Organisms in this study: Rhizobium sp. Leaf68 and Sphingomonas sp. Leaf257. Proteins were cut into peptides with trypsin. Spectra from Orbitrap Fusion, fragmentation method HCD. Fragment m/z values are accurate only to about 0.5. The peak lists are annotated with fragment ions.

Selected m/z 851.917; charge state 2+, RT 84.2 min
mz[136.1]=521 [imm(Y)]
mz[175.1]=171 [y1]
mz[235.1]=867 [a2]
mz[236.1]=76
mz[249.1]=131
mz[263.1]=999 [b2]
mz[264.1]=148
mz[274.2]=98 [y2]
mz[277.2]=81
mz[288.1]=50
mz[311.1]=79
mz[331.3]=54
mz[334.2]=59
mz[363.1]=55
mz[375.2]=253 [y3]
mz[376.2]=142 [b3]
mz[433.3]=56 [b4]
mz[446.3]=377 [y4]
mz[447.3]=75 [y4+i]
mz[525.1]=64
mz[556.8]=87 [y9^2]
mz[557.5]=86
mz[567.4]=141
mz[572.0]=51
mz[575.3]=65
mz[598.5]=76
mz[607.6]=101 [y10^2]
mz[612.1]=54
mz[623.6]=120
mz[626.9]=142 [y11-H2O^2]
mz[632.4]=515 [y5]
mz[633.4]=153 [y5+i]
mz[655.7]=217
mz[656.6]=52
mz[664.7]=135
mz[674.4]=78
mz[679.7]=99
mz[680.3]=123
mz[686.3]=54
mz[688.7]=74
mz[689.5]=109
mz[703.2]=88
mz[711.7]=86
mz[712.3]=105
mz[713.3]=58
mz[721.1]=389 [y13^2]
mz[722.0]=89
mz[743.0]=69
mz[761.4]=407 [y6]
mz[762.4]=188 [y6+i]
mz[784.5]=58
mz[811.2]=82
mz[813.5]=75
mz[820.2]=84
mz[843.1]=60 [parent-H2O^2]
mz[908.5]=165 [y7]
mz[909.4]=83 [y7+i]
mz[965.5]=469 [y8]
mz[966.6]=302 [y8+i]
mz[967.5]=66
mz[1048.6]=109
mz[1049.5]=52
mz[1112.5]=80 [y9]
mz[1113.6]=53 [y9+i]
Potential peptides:
1) VYLGGTM(ox)GFEWATVR | 99%
Mods: oxidation on M7
Monoisotopic mass: 1701.8185 Da
Intensity explained: 67%
Backbone bonds with an ion: 13 of 14
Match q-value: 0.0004
Measured neutral mass: 1701.819 Da